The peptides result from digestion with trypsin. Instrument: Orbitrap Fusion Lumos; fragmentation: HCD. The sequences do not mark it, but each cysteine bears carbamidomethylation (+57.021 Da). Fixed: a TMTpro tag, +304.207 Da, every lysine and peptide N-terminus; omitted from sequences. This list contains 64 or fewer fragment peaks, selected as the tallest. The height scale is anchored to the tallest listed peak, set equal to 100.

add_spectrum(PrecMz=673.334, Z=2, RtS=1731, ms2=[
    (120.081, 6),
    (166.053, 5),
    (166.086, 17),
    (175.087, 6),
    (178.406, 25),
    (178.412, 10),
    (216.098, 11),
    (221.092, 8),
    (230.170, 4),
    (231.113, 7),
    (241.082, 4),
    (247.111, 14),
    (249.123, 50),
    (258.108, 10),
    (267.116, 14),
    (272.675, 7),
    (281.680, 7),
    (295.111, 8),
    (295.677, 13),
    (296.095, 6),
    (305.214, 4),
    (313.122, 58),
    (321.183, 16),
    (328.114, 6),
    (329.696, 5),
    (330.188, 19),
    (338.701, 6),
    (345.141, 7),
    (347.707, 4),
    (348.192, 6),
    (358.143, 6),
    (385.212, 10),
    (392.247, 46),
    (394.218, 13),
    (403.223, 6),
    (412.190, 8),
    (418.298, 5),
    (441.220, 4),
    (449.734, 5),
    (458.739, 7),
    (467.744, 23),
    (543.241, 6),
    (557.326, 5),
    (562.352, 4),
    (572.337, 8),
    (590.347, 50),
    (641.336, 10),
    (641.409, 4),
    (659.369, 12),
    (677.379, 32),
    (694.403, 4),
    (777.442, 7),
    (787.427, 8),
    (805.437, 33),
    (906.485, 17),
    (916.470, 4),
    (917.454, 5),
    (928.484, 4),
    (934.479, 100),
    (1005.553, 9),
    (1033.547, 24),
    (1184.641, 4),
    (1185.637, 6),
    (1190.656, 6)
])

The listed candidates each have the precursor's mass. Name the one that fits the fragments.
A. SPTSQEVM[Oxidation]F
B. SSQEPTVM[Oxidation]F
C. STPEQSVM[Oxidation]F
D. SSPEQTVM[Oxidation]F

A, that is, SPTSQEVM[Oxidation]F.

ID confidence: very high, 99%
Annotated peaks: 120.081 is imm F | 166.086 is y1 | 216.098 is int(SQ) | 247.111 is int(VM[Oxidation]) | 249.123 is y2-64 | 258.108 is int(QE) | 295.111 is y2-18 | 305.214 is intact tag | 313.122 is y2 | 345.141 is int(SQE) | 348.192 is y3-64 | 392.247 is b1 | 412.190 is y3 | 543.241 is int(PTSQE) | 562.352 is a3 | 572.337 is b3-18 | 590.347 is b3 | 641.336 is precursor-64^2+ | 659.369 is b4-18 | 677.379 is b4 | 777.442 is a5 | 787.427 is b5-18 | 805.437 is b5 | 906.485 is a6 | 916.470 is b6-18 | 917.454 is b6-17 | 934.479 is b6 | 1005.553 is a7 | 1033.547 is b7